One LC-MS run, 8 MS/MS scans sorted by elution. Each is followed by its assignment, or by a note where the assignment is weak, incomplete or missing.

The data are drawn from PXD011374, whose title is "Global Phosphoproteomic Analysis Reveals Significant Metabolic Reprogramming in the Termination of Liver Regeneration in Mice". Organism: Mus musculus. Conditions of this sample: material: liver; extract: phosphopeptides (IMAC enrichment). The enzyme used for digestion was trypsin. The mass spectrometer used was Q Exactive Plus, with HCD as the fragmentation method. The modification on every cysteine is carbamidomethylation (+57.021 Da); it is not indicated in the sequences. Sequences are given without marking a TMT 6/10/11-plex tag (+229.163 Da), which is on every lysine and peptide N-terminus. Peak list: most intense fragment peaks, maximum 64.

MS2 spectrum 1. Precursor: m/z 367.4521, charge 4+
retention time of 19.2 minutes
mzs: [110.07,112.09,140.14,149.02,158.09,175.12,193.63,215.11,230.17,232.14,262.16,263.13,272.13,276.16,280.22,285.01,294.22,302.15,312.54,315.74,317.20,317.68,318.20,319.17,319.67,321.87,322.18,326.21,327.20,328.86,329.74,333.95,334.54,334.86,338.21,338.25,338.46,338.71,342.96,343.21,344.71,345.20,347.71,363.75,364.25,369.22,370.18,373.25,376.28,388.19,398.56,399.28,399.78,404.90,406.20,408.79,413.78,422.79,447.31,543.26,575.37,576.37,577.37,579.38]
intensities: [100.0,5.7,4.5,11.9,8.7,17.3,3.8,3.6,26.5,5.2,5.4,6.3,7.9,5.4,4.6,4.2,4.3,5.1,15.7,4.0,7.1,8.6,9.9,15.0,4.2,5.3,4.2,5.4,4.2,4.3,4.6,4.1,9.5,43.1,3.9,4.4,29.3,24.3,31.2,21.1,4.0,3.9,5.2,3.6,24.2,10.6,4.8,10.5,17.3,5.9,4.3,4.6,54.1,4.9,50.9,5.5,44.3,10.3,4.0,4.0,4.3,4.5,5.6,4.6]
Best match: KAS[Phospho]VHSSGR [near certain]
Interpreted peaks:
H immonium 110.07
R-NH3 immonium 112.09
y1-NH3 158.09
y1 175.12
y2-NH3 215.11
intact tag 230.17
y2 232.14
y5-H2O 2+ 263.13
y5 2+ 272.13
b1 2+ 294.22
y3-NH3 302.15
y3 319.17
b2 2+ 329.74
p-H3PO4 4+ 342.96
p-H3PO4 4+ isotope 343.21
b3-H3PO4 2+ 364.25
y4-H2O 388.19
y4 406.20
b4-H3PO4 2+ 413.78
y5 543.26

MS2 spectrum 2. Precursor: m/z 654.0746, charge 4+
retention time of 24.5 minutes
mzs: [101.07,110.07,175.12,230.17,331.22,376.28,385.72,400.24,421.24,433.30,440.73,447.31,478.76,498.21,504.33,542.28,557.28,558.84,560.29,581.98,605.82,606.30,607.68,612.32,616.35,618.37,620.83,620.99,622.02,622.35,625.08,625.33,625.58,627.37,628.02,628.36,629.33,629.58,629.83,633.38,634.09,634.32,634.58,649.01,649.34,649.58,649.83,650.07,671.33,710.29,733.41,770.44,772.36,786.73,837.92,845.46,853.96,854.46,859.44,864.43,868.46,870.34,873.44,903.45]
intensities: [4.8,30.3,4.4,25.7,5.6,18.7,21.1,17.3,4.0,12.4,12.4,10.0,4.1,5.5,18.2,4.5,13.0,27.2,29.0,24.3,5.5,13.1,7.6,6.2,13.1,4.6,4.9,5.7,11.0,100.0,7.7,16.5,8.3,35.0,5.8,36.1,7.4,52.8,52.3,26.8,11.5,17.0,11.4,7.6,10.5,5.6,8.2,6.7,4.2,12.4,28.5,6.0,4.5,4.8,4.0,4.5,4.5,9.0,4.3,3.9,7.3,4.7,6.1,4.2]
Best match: SSSS[Phospho]PDGSKGQESAHEQK [toss-up] or SSS[Phospho]SPDGSKGQESAHEQK [long shot] or SS[Phospho]SSPDGSKGQESAHEQK [long shot] or S[Phospho]SSSPDGSKGQESAHEQK [long shot]
The fragments leave the site open.
Interpreted peaks (best match):
Q immonium 101.07
H immonium 110.07
intact tag 230.17
y1 376.28
y4 2+ 385.72
y5 2+ 421.24
y2 504.33
b4-H3PO4 560.29
y12 3+ 581.98
y3-NH3 616.35
p-H3PO4 4+ 629.58
p-H3PO4 4+ isotope 629.83
y3 633.38
p-H2O 4+ 649.58
p-H2O 4+ isotope 649.83
p-H2O 4+ 2nd isotope 650.07
y4 770.44
b6-H3PO4 772.36
b13-H3PO4 2+ 837.92
b6 870.34
b14-H3PO4 2+ 873.44

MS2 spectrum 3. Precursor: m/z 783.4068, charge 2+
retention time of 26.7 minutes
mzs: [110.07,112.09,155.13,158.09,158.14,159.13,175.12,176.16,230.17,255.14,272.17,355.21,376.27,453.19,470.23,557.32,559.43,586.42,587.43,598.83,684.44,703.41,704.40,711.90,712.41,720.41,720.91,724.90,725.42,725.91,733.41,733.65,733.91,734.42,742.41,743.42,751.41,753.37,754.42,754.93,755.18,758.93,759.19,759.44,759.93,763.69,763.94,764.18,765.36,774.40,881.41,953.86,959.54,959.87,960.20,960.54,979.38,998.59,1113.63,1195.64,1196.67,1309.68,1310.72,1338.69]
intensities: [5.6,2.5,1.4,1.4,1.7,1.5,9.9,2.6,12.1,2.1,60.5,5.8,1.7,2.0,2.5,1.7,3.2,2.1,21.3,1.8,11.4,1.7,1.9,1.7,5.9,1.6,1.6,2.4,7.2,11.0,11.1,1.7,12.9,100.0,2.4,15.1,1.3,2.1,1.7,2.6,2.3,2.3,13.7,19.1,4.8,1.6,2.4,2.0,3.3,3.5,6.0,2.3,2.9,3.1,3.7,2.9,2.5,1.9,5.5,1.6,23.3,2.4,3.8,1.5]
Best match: KPGAGEDT[Phospho]PR [near certain]
Interpreted peaks:
R-NH3 immonium 112.09
y1-NH3 158.09
y1 175.12
intact tag 230.17
y2-NH3 255.14
y2 272.17
y3-H3PO4 355.21
y3 453.19
y4-H3PO4 470.23
b7 2+ 557.32
a1 559.43
b1 587.43
b8-H3PO4 2+ 598.83
p-H3PO4 2+ 734.42
p-H2O 2+ 774.40
y9-H3PO4 881.41
y9 979.38
b7 1113.63
b8-H3PO4 1196.67

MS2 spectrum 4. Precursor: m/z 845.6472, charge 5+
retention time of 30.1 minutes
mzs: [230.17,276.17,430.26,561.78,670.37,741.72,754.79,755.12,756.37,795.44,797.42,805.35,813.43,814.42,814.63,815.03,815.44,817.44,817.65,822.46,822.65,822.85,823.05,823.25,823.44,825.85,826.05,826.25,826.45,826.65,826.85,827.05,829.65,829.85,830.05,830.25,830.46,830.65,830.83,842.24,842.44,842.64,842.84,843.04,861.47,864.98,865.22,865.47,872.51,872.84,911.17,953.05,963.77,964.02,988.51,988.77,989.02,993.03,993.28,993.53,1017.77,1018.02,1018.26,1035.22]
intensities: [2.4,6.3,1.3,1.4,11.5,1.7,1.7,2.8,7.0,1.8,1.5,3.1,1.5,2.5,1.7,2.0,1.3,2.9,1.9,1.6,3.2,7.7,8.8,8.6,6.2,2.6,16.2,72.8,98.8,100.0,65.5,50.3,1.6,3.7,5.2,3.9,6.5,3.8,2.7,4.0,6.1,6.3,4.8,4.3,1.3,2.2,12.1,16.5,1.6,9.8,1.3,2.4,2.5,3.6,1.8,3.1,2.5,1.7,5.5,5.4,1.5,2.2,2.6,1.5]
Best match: SNAVS[Phospho]PTRNEENGAPEKPVEKPHEKPETR [likely] or S[Phospho]NAVSPTRNEENGAPEKPVEKPHEKPETR [long shot]
The fragments leave the site open.
Interpreted peaks (best match):
intact tag 230.17
y2 276.17
y5 2+ 430.26
b8 2+ 561.78
b5-H3PO4 670.37
y13 3+ 754.79
y13 3+ isotope 755.12
p-H3PO4 5+ 826.05
p-H3PO4 5+ isotope 826.25
p-H3PO4 5+ 2nd isotope 826.45
p-H3PO4 5+ 3rd isotope 826.65
p-NH3 5+ 842.24
p-NH3 5+ isotope 842.44
p-NH3 5+ 2nd isotope 842.64
p-NH3 5+ 3rd isotope 842.84
y17 3+ 872.84
y12 2+ 953.05

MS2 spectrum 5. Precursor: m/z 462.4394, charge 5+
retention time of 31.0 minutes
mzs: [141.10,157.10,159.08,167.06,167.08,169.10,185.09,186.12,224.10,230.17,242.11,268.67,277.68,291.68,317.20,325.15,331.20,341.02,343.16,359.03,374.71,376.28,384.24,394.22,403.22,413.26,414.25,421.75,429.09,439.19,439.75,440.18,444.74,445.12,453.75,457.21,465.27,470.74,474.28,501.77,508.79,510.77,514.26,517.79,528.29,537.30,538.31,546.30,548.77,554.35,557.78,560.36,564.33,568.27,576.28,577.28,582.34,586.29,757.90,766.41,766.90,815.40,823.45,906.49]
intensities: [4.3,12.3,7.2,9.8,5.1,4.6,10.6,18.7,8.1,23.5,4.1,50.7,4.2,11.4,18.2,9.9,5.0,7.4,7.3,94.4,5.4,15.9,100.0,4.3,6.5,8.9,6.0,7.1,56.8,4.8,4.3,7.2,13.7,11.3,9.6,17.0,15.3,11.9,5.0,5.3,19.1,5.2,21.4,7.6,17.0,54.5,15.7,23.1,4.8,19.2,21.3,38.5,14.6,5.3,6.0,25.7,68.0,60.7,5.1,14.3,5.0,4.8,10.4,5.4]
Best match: PGPTPSGTNVGSSGRS[Phospho]PSK [very likely]
Interpreted peaks:
int. VG 157.10
int. GT 159.08
int. PS-H2O 167.08
int. PS 185.09
int. PSG-H2O 224.10
intact tag 230.17
int. PSG 242.11
int. TPSG 343.16
y1 376.28
b2 384.24
y6-H3PO4 2+ 421.75
int. PSGTN 457.21
y7-H3PO4 2+ 465.27
y6 2+ 470.74
y8-H3PO4 2+ 508.79
y7 2+ 514.26
y9-H3PO4 2+ 537.30
y8-H2O 2+ 548.77
a4 554.35
y8 2+ 557.78
y3 560.36
b4-H2O 564.33
y15 3+ 576.28
y9-H2O 2+ 577.28
b4 582.34
y9 2+ 586.29
b7 823.45
b8-H2O 906.49

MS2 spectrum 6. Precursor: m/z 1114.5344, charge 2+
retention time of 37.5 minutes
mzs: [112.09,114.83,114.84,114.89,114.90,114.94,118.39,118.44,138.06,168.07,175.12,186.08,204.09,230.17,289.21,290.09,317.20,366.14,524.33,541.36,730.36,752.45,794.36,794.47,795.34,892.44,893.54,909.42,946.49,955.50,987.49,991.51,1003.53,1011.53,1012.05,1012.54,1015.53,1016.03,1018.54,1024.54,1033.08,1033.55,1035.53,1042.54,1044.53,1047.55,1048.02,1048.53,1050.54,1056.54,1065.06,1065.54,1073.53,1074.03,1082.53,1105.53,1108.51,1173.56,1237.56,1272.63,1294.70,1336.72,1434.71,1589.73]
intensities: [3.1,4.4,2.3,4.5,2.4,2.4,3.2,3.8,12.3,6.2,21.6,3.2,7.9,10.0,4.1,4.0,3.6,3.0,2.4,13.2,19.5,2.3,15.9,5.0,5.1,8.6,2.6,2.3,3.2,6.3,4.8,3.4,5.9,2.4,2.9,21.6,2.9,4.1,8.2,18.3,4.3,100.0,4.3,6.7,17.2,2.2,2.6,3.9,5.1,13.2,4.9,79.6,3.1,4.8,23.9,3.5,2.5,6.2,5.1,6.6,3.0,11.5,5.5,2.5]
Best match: SM[Oxidation]GTGDSAGVEVPSS[Phospho]PLRR [likely] or SM[Oxidation]GTGDSAGVEVPS[Phospho]SPLRR [long shot]
The fragments leave the site open.
Interpreted peaks (best match):
y1 175.12
a1 289.21
b1 317.20
y4-NH3 524.33
y4 541.36
b6-CH4SO 730.36
b6 794.36
y7-H3PO4 794.47
y7 892.44
y8-H3PO4 893.54
y8 991.51
p-H3PO4 2+ 1065.54
p-CH4SO 2+ 1082.53
p-H2O 2+ 1105.53
b10 1108.51
b11-CH4SO 1173.56
b11 1237.56
b12-CH4SO 1272.63
y13-H3PO4 1336.72
y13 1434.71
b15-H3PO4 1589.73

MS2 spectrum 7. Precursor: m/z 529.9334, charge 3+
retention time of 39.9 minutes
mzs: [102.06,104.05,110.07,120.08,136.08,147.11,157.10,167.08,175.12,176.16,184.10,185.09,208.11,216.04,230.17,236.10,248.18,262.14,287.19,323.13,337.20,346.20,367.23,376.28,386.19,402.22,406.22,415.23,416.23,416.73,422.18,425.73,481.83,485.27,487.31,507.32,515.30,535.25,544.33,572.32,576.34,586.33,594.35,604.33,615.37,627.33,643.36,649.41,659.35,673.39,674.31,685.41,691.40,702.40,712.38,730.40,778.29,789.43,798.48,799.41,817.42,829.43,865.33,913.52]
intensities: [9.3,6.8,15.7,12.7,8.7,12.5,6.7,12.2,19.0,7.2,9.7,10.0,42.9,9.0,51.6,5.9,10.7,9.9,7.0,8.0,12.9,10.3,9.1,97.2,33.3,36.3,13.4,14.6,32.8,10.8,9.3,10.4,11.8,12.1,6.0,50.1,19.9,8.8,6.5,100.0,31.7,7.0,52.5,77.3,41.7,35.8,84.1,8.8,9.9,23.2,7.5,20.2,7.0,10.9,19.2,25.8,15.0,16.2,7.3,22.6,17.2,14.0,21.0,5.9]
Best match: GDLGASSPS[Phospho]MK [very likely] or GDLGASS[Phospho]PSMK [long shot]
The fragments leave the site open.
Interpreted peaks (best match):
M immonium 104.05
int. SP-CO 157.10
int. SP-H2O 167.08
int. SP 185.09
intact tag 230.17
b1 287.19
y4-H3PO4 2+ 337.20
y1 376.28
y4 2+ 386.19
b2 402.22
a3 487.31
y2 507.32
b3 515.30
a4 544.33
b4 572.32
y3-H3PO4 576.34
a5 615.37
b5 643.36
y4-H3PO4 673.39
y3 674.31
a6 702.40
b6-H2O 712.38
b6 730.40
a7 789.43
b7-H2O 799.41
b7 817.42

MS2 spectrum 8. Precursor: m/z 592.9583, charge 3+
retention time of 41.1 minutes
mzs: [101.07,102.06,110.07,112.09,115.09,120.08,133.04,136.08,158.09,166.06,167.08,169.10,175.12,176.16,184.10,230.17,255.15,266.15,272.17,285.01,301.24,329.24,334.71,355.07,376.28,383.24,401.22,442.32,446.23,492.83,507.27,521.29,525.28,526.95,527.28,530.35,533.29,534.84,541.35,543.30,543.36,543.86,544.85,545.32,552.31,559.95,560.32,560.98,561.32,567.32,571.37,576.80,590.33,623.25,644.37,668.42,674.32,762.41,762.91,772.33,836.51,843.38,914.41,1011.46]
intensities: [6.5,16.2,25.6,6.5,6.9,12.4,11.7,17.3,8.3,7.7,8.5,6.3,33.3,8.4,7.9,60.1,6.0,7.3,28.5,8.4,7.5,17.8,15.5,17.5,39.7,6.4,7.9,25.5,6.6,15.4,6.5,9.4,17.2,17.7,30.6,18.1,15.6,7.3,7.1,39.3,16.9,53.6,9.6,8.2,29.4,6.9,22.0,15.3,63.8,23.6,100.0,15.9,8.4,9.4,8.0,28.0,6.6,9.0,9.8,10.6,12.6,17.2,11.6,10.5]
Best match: VIEPPAAS[Phospho]CPSSPR [very likely] or VIEPPAASCPSS[Phospho]PR [long shot]
The fragments leave the site open.
Interpreted peaks (best match):
E immonium 102.06
R-NH3 immonium 112.09
C(cam) immonium 133.04
y1-NH3 158.09
y1 175.12
intact tag 230.17
y2-NH3 255.15
int. PPA 266.15
y2 272.17
a1 301.24
b1 329.24
b2 442.32
y4 446.23
y5-H2O 525.28
b3 571.37
b4 668.42
b6 836.51
y8-H3PO4 843.38
y9-H3PO4 914.41
y10-H3PO4 1011.46